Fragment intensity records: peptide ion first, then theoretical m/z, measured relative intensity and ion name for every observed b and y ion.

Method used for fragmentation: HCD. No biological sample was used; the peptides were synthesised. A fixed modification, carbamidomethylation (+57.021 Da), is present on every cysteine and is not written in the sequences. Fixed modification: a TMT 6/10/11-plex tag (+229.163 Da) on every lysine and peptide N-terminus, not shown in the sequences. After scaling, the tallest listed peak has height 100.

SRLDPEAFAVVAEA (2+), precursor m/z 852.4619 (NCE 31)
mass: 219.098 h: 3 annotation: y2 | mass: 290.135 h: 4 annotation: y3 | mass: 389.203 h: 2 annotation: y4 | mass: 488.271 h: 1 annotation: y5 | mass: 499.777 h: 7 annotation: b7^2 |
mass: 608.830 h: 53 annotation: b9^2 | mass: 658.364 h: 100 annotation: b10^2 | mass: 707.898 h: 86 annotation: b11^2 | mass: 743.417 h: 57 annotation: b12^2 | mass: 807.938 h: 40 annotation: b13^2 |
mass: 998.547 h: 3 annotation: b7 | mass: 1216.652 h: 7 annotation: b9 | mass: 1315.721 h: 8 annotation: b10 | mass: 1414.789 h: 4 annotation: b11 | mass: 1485.826 h: 2 annotation: b12

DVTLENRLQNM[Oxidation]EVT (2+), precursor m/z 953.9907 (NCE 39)
mass: 120.066 h: 2 annotation: y1 | mass: 219.134 h: 3 annotation: y2 | mass: 345.197 h: 100 annotation: b1 | mass: 444.266 h: 29 annotation: b2 | mass: 529.296 h: 12 annotation: b7^2 |
mass: 545.313 h: 32 annotation: b3 | mass: 585.838 h: 2 annotation: b8^2 | mass: 649.867 h: 7 annotation: b9^2 | mass: 658.397 h: 21 annotation: b4 | mass: 706.888 h: 11 annotation: b10^2 |
mass: 787.440 h: 20 annotation: b5 | mass: 844.927 h: 2 annotation: b12^2 | mass: 850.398 h: 9 annotation: y7 | mass: 901.483 h: 7 annotation: b6 | mass: 1006.499 h: 3 annotation: y8 |
mass: 1412.770 h: 1 annotation: b10 | mass: 1688.848 h: 3 annotation: b12

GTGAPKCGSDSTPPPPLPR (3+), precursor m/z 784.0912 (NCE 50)
mass: 175.119 h: 73 annotation: y1 | mass: 272.172 h: 71 annotation: y2 | mass: 287.192 h: 43 annotation: b1 | mass: 290.184 h: 5 annotation: y5^2 | mass: 385.256 h: 4 annotation: y3 |
mass: 388.239 h: 32 annotation: b2 | mass: 445.261 h: 99 annotation: b3 | mass: 482.309 h: 31 annotation: y4 | mass: 485.808 h: 34 annotation: b6^2 | mass: 516.298 h: 100 annotation: b4 |
mass: 565.823 h: 9 annotation: b7^2 | mass: 579.361 h: 58 annotation: y5 | mass: 594.334 h: 10 annotation: b8^2 | mass: 613.351 h: 4 annotation: b5 | mass: 637.850 h: 9 annotation: b9^2 |
mass: 676.414 h: 39 annotation: y6 | mass: 695.363 h: 62 annotation: b10^2 | mass: 738.880 h: 16 annotation: b11^2 | mass: 773.467 h: 58 annotation: y7 | mass: 789.403 h: 10 annotation: b12^2 |
mass: 961.547 h: 28 annotation: y9 | mass: 1163.605 h: 5 annotation: y11 | mass: 1220.627 h: 5 annotation: y12

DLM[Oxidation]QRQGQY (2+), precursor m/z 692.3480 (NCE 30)
mass: 182.081 h: 7 annotation: y1 | mass: 310.140 h: 9 annotation: y2 | mass: 345.197 h: 100 annotation: b1 | mass: 367.161 h: 3 annotation: y3 | mass: 445.242 h: 35 annotation: b5^2 |
mass: 458.281 h: 31 annotation: b2 | mass: 495.220 h: 5 annotation: y4 | mass: 509.271 h: 17 annotation: b6^2 | mass: 537.782 h: 9 annotation: b7^2 | mass: 601.811 h: 75 annotation: b8^2 |
mass: 605.317 h: 20 annotation: b3 | mass: 733.375 h: 14 annotation: b4 | mass: 779.379 h: 14 annotation: y6 | mass: 889.476 h: 5 annotation: b5 | mass: 926.415 h: 7 annotation: y7 |
mass: 1039.499 h: 22 annotation: y8

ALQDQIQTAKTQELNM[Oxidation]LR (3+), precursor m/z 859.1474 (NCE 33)
mass: 175.119 h: 50 annotation: y1 | mass: 301.207 h: 50 annotation: b1 | mass: 414.291 h: 25 annotation: b2 | mass: 657.377 h: 100 annotation: b4 | mass: 778.464 h: 50 annotation: b10^2 |
mass: 785.435 h: 50 annotation: b5 | mass: 898.520 h: 25 annotation: b6 | mass: 957.538 h: 25 annotation: b13^2 | mass: 960.033 h: 25 annotation: y14^2